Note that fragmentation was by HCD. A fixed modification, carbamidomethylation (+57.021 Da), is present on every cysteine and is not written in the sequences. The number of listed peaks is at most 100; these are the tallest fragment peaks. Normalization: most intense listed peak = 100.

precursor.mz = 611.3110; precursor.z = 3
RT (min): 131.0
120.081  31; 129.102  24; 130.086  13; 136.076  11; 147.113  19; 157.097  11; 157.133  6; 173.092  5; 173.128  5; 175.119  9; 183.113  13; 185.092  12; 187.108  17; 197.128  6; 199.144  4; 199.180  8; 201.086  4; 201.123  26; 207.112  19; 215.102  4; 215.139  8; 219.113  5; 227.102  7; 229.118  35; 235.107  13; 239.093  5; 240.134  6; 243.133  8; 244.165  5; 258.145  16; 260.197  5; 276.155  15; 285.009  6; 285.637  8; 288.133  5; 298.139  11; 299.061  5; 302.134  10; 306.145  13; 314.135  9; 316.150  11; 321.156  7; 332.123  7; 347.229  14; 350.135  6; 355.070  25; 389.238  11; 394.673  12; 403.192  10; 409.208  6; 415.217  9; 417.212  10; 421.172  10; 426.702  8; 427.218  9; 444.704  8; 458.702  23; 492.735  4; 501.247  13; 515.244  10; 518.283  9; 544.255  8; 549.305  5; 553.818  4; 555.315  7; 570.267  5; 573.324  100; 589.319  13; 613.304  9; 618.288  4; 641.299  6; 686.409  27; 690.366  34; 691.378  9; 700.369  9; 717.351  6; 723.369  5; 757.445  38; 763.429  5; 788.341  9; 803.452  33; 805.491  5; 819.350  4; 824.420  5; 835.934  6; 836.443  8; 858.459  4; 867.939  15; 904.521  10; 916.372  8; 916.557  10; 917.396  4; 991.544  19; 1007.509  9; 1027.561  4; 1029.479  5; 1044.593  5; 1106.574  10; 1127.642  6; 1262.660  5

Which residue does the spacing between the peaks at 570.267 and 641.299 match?
That is a gap of 71.032, so it matches alanine (A) (residue mass 71.037).

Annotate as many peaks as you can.
imm(F): 120.081
y(1)-18: 129.102
y(1)-17: 130.086
y(1): 147.113
a(2): 157.097
b(2): 185.092
y(2)-18: 258.145
y(2): 276.155
b(5)(2+): 285.637
internal-TAE: 302.134
b(6)(2+): 321.156
y(3): 389.238
b(7)(2+): 394.673
internal-LTAE: 415.217
b(8)(2+): 458.702
b(9)(2+): 515.244
y(4): 518.283
b(5): 570.267
y(5): 589.319
b(11)-18(2+): 613.304
b(6): 641.299
y(6): 690.366
y(12)(2+): 700.369
b(7): 788.341
y(7): 803.452
y(14)(2+): 824.420
y(15)(2+): 867.939
y(9)-17: 1027.561
b(9): 1029.479
y(9): 1044.593
y(11): 1262.660

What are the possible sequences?
PSFTHAM[Oxidation]QLLTAEIEK - 99%

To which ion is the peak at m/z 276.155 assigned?
The peak at m/z 276.155 comes from y(2), that is, the last 2 residues (EK), charge 1+.

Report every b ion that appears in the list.
b2, b5, b6, b7, b8 and b9.

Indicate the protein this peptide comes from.
KH domain-containing, RNA-binding, signal transduction-associated protein 1 (KHDRBS1, Q07666), residues 116 to 131.

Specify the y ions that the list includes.
y1, y2, y3, y4, y5, y6, y7, y9, y11, y12, y14 and y15.